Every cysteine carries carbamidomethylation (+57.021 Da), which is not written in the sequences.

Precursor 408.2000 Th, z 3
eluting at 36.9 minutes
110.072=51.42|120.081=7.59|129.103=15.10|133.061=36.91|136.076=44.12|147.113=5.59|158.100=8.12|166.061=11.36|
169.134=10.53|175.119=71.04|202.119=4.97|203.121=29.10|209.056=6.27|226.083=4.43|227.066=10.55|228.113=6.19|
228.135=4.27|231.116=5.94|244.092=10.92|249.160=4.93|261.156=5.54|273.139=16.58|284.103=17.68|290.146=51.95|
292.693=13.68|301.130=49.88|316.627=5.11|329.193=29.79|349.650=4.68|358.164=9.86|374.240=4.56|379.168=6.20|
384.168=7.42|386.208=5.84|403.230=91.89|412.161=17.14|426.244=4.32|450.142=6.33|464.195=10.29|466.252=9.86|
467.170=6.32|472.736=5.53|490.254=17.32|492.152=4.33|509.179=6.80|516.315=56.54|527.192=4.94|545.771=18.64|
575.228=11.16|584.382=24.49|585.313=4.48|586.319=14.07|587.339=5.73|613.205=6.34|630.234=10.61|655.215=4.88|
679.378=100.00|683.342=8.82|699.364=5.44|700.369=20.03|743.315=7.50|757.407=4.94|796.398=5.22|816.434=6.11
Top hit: DQYHYLLDR (0.99)
Modifications: none
Elemental formula: C55H79N15O17
Calculated monoisotopic mass: 1221.5778 Da
Precursor mass error: +0.3 ppm
Intensity explained: 57%
Cleavages seen: 7 of 8
Taxon: Homo sapiens
Residues the ladder does not order: D1-Q2
Explained peaks: 175.119 -> y1 | 290.146 -> y2 | 403.230 -> y3 | 202.119 -> y3^2 | 516.315 -> y4 | 679.378 -> y5 | 816.434 -> y6 | 490.254 -> y7^2 | 244.092 -> b2 | 386.208 -> y3-NH3 | 545.771 -> y8-NH3^2 | 226.083 -> b2-H2O | 227.066 -> b2-NH3 | 527.192 -> b4-NH3 | 301.130 -> internal YH | 464.195 -> internal YHY | 110.072 -> imm H | 136.076 -> imm Y

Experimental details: Source species: Homo sapiens. Precursors were fragmented using HCD.